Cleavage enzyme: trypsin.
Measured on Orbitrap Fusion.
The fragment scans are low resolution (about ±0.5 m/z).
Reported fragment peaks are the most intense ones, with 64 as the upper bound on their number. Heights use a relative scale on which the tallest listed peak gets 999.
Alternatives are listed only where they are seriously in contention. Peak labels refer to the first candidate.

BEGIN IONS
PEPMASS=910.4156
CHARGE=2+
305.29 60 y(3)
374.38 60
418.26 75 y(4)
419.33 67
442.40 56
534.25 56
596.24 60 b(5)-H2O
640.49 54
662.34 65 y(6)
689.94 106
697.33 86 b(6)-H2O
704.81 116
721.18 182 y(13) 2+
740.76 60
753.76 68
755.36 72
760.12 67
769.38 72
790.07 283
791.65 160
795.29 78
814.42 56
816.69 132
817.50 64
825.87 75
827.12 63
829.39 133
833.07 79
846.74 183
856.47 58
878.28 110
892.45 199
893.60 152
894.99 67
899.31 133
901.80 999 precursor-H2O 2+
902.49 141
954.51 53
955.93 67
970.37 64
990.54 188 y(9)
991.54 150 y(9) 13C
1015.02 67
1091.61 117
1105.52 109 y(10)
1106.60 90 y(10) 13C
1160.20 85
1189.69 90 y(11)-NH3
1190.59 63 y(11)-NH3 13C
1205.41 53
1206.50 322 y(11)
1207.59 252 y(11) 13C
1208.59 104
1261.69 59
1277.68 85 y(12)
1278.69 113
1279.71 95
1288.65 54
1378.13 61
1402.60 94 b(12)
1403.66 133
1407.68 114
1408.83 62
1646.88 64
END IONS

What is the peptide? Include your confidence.
YSEYATDAEKEDLSAK
ID confidence: confident, 99%

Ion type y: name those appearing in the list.
y3, y4, y6, y9, y10, y11, y12 and y13.